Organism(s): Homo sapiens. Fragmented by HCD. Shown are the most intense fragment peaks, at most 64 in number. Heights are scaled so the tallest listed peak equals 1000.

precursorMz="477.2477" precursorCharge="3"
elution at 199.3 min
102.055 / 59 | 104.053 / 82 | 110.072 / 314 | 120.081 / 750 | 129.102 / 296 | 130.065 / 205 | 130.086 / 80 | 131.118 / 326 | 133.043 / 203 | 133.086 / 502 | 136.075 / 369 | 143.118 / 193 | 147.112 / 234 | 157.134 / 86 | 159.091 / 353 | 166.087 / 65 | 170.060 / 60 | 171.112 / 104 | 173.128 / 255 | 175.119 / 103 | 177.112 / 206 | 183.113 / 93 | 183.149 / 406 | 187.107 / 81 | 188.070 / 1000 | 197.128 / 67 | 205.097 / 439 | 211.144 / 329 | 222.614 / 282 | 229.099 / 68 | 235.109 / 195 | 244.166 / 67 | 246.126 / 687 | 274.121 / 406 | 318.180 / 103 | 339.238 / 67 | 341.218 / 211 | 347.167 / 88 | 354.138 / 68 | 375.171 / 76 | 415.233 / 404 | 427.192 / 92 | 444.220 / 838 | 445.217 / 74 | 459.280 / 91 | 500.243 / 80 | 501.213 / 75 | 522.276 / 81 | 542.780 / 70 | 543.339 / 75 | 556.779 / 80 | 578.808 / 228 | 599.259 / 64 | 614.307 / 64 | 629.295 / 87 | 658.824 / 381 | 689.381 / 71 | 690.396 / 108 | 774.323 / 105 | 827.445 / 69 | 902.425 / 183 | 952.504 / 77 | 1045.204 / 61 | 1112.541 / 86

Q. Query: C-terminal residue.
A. Tryptophan, i.e. W.

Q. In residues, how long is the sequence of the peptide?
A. 11 residues in total.

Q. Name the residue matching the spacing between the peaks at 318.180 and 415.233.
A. Between the peaks lies a gap of 97.053, matching proline (P), for which the residue mass is 97.053.

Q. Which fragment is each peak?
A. 110.072 immonium H, 120.081 immonium F, 133.043 immonium C(cam), 159.091 immonium W, 205.097 y1, 246.126 a2, 274.121 b2, 318.180 y2, 339.238 internal KPL, 354.138 internal TDH, 375.171 internal C(+57.02)LT, 415.233 y3, 556.779 b9²⁺, 578.808 y9²⁺, 658.824 y10²⁺, 690.396 y5, 827.445 y6, 1112.541 b9

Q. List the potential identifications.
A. IC(+57.02)LTDHFKPLW, probability 0.99

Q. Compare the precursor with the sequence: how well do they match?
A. Expected m/z 477.2481; deviation -0.8 ppm.